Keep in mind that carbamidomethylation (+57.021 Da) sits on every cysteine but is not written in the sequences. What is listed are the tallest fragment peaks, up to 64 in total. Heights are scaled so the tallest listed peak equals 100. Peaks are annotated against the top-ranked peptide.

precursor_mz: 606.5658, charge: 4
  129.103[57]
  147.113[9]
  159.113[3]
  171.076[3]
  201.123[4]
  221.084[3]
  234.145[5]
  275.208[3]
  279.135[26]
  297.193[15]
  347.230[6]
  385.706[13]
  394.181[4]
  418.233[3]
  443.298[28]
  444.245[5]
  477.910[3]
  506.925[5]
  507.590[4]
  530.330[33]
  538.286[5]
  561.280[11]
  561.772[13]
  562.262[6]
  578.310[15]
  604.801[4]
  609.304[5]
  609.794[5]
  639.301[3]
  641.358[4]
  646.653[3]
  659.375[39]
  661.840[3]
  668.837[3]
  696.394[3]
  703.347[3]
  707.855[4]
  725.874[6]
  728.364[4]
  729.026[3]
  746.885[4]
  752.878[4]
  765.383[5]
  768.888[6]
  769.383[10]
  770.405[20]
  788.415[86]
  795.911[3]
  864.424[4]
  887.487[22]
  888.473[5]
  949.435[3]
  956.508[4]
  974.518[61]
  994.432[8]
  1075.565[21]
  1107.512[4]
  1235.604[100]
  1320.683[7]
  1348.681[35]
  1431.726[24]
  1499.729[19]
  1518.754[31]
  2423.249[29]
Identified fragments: y1-H2O at 129.103; y1 at 147.113; y2 at 275.208; internal PAK at 297.193; y7-H2O²⁺ at 385.706; y4 at 443.298; y8²⁺ at 444.245; y5 at 530.330; y10²⁺ at 538.286; b10²⁺ at 561.280; b11-H2O²⁺ at 609.304; b11-NH3²⁺ at 609.794; y6-H2O at 641.358; y6 at 659.375; b6 at 696.394; b14²⁺ at 768.888; b14²⁺ iso1 at 769.383; y7-H2O at 770.405; y7 at 788.415; y15²⁺ at 795.911; y8 at 887.487; y9-H2O at 956.508; y9 at 974.518; y10 at 1075.565; b11 at 1235.604; b12 at 1348.681; b13-H2O at 1431.726; b14-H2O at 1518.754; precursor at 2423.249
Matches:
* IKDEPLHSNSNLTSVEESPAKK (confidence 0.99)
Formula: C103H171N29O38; Precursor error: +0.0 ppm; Intensity explained: 77%; Backbone bonds with an ion: 13 of 21; Precursor neutral mass: 2422.234 Da; Stretches of unproven order: I1-L6, S8-S10, P19-A20

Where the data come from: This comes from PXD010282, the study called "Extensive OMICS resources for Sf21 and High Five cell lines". The study's record names Spodoptera frugiperda and Trichoplusia ni. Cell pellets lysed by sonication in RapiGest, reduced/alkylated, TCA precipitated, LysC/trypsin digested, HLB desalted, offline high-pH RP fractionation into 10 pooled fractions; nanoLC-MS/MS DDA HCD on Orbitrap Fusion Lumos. Experimental condition: strain: High Five; material: cells; extract: tryptic peptides, high pH reversed-phase prefractionated; method: MaxQuant Andromeda peak list, HCD FTMS. The digest was prepared with trypsin. Fragment peaks have been charge-reduced to 1+ wherever their charge could be determined.